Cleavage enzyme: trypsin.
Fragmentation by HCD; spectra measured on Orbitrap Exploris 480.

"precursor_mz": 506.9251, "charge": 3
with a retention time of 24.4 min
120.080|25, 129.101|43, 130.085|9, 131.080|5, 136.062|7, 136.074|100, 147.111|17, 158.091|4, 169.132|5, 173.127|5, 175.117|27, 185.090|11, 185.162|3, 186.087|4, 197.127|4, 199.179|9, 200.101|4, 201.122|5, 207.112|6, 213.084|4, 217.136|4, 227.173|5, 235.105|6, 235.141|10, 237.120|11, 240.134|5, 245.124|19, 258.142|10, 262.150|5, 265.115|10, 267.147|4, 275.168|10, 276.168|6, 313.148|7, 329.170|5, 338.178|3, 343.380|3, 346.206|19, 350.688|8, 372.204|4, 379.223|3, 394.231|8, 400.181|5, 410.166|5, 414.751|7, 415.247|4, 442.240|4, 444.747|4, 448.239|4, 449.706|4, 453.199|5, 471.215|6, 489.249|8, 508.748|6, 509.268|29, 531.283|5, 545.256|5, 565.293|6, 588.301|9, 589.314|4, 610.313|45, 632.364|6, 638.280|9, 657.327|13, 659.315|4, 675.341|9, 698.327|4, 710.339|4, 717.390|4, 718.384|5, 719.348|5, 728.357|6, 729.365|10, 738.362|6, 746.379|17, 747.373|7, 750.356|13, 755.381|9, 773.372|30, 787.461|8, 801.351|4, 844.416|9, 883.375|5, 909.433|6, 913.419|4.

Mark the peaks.
147.111: y1 +K; 275.168: y2 +Q; 346.206: y3 +A; 509.268: y4 +Y; 610.313: y5 +T; 773.372: y6 +Y; 844.416: y7 +A; 276.168: b2 +KF; 531.283: b5 +PSA; 588.301: b6 +G; 675.341: b7 +S; 338.178: b7^2+; 746.379: b8 +A; 909.433: b9 +Y; 129.101: y1-H2O; 130.085: y1-NH3; 258.142: y2-NH3; 913.419: y8-H2O; 442.240: b4-H2O; 657.327: b7-H2O; 329.170: b7-H2O^2+; 728.357: b8-H2O; 718.384: a8; 185.090: PS internal; 200.101: AQ internal; 207.112: AY-CO internal; 235.105: AY internal; 237.120: YT-CO internal; 245.124: FP internal; 265.115: YT internal; 313.148: PSAG internal; 400.181: PSAGS internal; 471.215: PSAGSA internal; 120.080: F immonium; 136.074: Y immonium

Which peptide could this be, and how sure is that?
KFPSAGSAYTYAQK
Match confidence: near certain

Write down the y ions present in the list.
y1, y2, y3, y4, y5, y6 and y7.

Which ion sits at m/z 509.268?
m/z: 509.268 | Ion: y4 | Description: the last 4 residues (YAQK), charge 1+

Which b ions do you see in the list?
b2, b5, b6, b7, b8 and b9.